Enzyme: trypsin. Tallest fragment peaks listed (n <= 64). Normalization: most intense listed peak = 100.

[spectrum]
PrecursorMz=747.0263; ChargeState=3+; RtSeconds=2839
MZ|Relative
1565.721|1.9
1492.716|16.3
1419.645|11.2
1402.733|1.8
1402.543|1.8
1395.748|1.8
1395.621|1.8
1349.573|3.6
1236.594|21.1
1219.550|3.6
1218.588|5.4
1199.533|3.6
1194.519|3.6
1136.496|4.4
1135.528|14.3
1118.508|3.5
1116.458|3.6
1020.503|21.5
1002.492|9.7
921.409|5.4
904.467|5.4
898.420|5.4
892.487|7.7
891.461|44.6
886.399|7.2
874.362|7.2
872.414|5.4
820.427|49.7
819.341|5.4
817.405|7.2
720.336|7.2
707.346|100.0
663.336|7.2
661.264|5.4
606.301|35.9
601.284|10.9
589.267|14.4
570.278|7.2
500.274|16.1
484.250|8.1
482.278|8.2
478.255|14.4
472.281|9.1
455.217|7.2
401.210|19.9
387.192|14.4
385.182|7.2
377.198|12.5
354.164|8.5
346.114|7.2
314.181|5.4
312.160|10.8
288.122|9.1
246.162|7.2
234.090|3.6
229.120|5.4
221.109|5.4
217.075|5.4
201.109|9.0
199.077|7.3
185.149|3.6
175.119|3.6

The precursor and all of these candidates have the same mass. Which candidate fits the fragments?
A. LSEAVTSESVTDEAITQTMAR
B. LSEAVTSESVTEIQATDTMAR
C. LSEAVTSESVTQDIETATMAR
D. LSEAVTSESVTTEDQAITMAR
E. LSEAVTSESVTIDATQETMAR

Answer: A (LSEAVTSESVTDEAITQTMAR).

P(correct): 99%
Peak assignments:
- 175.119: y1
- 246.162: y2
- 288.122: internal SEA
- 312.160: b3-H2O
- 377.198: y3
- 387.192: internal SEAV
- 401.210: b4
- 472.281: a5
- 478.255: y4
- 482.278: b5-H2O
- 500.274: b5
- 589.267: y5-NH3
- 606.301: y5
- 707.346: y6
- 817.405: b8
- 820.427: y7
- 886.399: b9-H2O
- 891.461: y8
- 1002.492: y9-H2O
- 1020.503: y9
- 1118.508: y10-NH3
- 1135.528: y10
- 1218.588: y11-H2O
- 1219.550: b12
- 1236.594: y11
- 1419.645: b14